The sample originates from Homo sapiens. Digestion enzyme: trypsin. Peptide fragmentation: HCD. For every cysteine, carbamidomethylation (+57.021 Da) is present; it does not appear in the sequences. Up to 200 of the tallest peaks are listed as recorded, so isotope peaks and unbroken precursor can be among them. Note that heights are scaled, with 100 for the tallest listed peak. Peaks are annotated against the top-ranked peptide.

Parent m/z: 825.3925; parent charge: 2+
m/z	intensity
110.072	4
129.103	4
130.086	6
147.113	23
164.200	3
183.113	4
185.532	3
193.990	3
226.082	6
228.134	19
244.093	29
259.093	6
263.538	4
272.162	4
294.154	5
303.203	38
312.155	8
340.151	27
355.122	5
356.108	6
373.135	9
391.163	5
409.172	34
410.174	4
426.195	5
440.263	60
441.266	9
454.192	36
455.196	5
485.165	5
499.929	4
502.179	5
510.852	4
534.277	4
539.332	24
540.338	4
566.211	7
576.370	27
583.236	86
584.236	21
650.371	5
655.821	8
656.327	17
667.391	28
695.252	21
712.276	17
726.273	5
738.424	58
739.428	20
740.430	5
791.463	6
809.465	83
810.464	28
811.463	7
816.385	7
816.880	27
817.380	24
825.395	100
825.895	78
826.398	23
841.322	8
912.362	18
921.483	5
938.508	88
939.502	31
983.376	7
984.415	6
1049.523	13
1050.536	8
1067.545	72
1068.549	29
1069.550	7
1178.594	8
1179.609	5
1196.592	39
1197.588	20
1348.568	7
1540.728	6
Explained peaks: H immonium at 110.072, y1-18 at 129.103, y1-17 at 130.086, y1 at 147.113, int(NE-18) at 226.082, int(LN) at 228.134, int(NE) at 244.093, int(EE) at 259.093, int(VHG) at 294.154, y3 at 303.203, a3 at 312.155, b3 at 340.151, int(NEE) at 373.135, y4 at 440.263, y4 M+1 at 441.266, b4 at 454.192, b4 M+1 at 455.196, int(NEEE) at 502.179, y10^2 at 534.277, y5 at 539.332, y5 M+1 at 540.338, b5-17 at 566.211, b5 at 583.236, b5 M+1 at 584.236, y6-17 at 650.371, y12^2 at 655.821, y6 at 667.391, b6-17 at 695.252, b6 at 712.276, y7 at 738.424, y7 M+1 at 739.428, y7 M+2 at 740.430, y8 at 809.465, y8 M+1 at 810.464, y8 M+2 at 811.463, precursor-18^2 at 816.385, precursor-17^2 at 816.880, precursor-17^2 M+1 at 817.380, precursor^2 at 825.395, precursor^2 M+1 at 825.895, precursor^2 M+2 at 826.398, b7 at 841.322, b8 at 912.362, y9-17 at 921.483, y9 at 938.508, y10 at 1067.545, y10 M+1 at 1068.549, y10 M+2 at 1069.550, y11-18 at 1178.594, y11 at 1196.592, y11 M+1 at 1197.588
Match: [-17.0265]-QDLNEEEAAQVHGVK (0.99)
Formula: C69H108N20O27; Theoretical neutral mass: 1648.7693 Da; Intensity explained: 85%; Cleavages seen: 11 of 14; From protein: Protein FAM13C (FAM13C, Q8NE31); Residues: 165-179; Protein's organism: Homo sapiens